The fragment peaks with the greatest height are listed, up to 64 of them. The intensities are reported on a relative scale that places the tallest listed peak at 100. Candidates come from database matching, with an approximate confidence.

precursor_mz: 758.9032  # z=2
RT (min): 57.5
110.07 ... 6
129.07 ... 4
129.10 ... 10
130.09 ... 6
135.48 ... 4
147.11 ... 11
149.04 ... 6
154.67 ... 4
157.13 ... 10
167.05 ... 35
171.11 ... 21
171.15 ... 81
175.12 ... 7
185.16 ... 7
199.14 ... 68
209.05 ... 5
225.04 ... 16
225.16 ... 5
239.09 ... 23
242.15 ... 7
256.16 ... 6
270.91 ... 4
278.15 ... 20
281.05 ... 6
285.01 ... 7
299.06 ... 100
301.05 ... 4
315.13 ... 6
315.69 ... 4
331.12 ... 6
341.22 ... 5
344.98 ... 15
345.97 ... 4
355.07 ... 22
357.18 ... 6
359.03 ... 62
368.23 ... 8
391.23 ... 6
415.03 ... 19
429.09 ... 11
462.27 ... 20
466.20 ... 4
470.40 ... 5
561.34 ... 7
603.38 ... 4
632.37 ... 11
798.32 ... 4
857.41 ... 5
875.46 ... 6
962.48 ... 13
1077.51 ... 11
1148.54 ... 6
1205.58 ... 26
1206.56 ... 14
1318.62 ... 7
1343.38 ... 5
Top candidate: VVIGADSDQAVAIMK
Probability correct: 99%
Not ruled out: nothing close
Elemental formula: C65H113N17O22S
Monoisotopic mass: 1515.7967 Da
Share of listed intensity explained: 41%
Bond coverage: 12 of 14
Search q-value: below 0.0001
Protein: UDP-glucose 6-dehydrogenase (udg, A0A0K2GIT0)
Protein positions: 168-182
Organism: Nitrospira moscoviensis
Residues whose order the peaks leave open: D8-Q9
Explained peaks: {"171.15": "a2", "199.14": "b2", "1205.58": "y12", "462.27": "y4", "278.15": "y2", "962.48": "y9", "1077.51": "y10", "632.37": "y6", "147.11": "y1", "129.10": "y1-H2O", "242.15": "internal IGA", "561.34": "y5", "391.23": "y3", "1148.54": "y11", "875.46": "y8", "315.13": "internal DQA", "331.12": "internal SDQ", "130.09": "y1-NH3", "341.22": "internal VIGA"}

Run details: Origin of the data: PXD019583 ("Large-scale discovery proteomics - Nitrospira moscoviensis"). The sample was obtained from Nitrospira moscoviensis. Conditions of this sample: run type: fraction series; strain: M-1; genome: NZ_CP011801.1; material: cells; medium: NOB mineral salts medium with nitrite; setting: membrane bioreactor, steady state; extract: soluble protein fraction, high pH reversed-phase fractionated; fraction: high pH fraction 8. Enzyme used for proteolysis: trypsin. Instrument of acquisition: Q Exactive.